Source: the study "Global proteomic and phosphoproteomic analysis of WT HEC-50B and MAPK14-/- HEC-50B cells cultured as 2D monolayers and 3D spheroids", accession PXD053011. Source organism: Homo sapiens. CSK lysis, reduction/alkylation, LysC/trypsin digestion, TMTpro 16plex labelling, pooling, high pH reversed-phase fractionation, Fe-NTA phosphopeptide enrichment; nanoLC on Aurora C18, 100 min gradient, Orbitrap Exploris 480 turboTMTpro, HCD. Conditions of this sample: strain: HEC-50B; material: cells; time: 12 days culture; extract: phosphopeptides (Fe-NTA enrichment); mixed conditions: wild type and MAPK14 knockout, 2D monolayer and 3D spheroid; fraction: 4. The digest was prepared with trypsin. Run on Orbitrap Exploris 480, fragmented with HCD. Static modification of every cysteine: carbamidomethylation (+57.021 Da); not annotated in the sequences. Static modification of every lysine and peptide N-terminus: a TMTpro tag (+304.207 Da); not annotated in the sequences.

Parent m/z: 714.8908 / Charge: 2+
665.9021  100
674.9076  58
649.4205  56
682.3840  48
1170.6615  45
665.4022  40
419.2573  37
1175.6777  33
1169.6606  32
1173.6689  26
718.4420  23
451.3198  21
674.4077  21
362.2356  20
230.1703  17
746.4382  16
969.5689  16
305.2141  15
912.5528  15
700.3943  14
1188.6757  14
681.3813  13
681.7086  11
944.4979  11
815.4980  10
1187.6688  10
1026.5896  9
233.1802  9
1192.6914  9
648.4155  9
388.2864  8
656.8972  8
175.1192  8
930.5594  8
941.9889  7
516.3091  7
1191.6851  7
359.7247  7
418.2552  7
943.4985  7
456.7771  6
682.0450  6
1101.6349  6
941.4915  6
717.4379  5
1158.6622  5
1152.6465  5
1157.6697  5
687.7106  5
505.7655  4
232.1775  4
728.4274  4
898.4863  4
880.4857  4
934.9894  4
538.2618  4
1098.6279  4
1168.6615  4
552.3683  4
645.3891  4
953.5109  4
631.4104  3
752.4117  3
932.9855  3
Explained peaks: 305.2141 = tag ion; 359.7247 = y4-H3PO4^2; 362.2356 = b1; 419.2573 = b2; 451.3198 = y1; 456.7771 = y6-H3PO4^2; 505.7655 = y6^2; 516.3091 = b3; 552.3683 = y2; 631.4104 = y3-H2O; 649.4205 = y3; 665.9021 = precursor-H3PO4^2; 682.3840 = b5-H3PO4; 718.4420 = y4-H3PO4; 815.4980 = y5-H3PO4; 880.4857 = b7-H3PO4; 912.5528 = y6-H3PO4; 969.5689 = y7-H3PO4
Peptide call: GGPPS(+79.97)PTK - 99%
Molecular formula: C48[13C]14H104N11[15N]4O20P; Calculated mass: 1427.7671 Da; Error: -0.0 ppm; Intensity explained: 42%; Backbone bonds with an ion: 6 of 7; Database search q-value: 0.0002; From protein: Membrane-associated guanylate kinase, WW and PDZ domain-containing protein 3 (MAGI3, Q5TCQ9); Taxon: Homo sapiens